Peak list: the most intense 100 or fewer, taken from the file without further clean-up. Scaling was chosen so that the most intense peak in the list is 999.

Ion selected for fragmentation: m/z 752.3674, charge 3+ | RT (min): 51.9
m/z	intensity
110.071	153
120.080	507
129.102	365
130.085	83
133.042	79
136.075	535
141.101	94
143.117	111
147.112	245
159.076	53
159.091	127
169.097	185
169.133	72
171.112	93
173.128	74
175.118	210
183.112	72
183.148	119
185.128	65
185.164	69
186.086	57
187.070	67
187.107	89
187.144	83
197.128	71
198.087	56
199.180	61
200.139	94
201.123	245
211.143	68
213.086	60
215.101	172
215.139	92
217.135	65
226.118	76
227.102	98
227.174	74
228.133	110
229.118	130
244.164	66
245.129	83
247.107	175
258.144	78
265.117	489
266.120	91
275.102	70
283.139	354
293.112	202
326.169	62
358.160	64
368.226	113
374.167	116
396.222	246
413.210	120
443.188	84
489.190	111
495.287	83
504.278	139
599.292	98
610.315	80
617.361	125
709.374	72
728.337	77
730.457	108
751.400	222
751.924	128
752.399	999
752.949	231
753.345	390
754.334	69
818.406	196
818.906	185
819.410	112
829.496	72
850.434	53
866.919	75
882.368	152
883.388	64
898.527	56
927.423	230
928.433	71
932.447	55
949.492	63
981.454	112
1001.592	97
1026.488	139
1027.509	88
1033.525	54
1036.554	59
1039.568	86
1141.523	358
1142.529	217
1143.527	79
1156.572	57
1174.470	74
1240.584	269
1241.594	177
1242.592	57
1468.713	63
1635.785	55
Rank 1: EYVDIPANLVDVAQEWHEK
Match confidence: secure
Mods: none
Matched intensity: 44%
Backbone bonds with an ion: 11 of 18
Stretches of unproven order: E1-Y2, D4-I5, P6-L9, A13-Q14, H17-E18
Peaks accounted for: 110.071 (immonium H); 129.102 (y_1-H2O); 130.085 (y_1-NH3); 136.075 (immonium Y); 147.112 (y_1); 159.091 (immonium W); 258.144 (y_2-H2O); 265.117 (a_2); 266.120 (a_2 13C); 275.102 (b_2-H2O); 283.139 (internal PAN); 293.112 (b_2); 326.169 (internal DIP); 374.167 (b_3-H2O); 396.222 (internal IPAN); 413.210 (y_3); 489.190 (b_4-H2O); 495.287 (internal PANLV); 599.292 (y_4); 610.315 (internal PANLVD); 728.337 (y_5); 818.406 (y_14²⁺); 818.906 (y_14²⁺ 13C); 819.410 (y_14²⁺ 13C2); 927.423 (y_7); 928.433 (y_7 13C); 932.447 (y_16²⁺); 981.454 (b_17-H2O²⁺); 1026.488 (y_8); 1141.523 (y_9); 1142.529 (y_9 13C); 1143.527 (y_9 13C2); 1240.584 (y_10); 1241.594 (y_10 13C); 1242.592 (y_10 13C2); 1635.785 (y_14)

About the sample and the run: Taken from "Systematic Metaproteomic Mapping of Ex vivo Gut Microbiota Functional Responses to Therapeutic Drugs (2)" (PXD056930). The sample: organism: human gut metagenome; material: feces (ex vivo cultured gut microbiota). The proteins underwent trypsin digestion. Mass spectrometer Orbitrap Exploris 480, fragmentation HCD.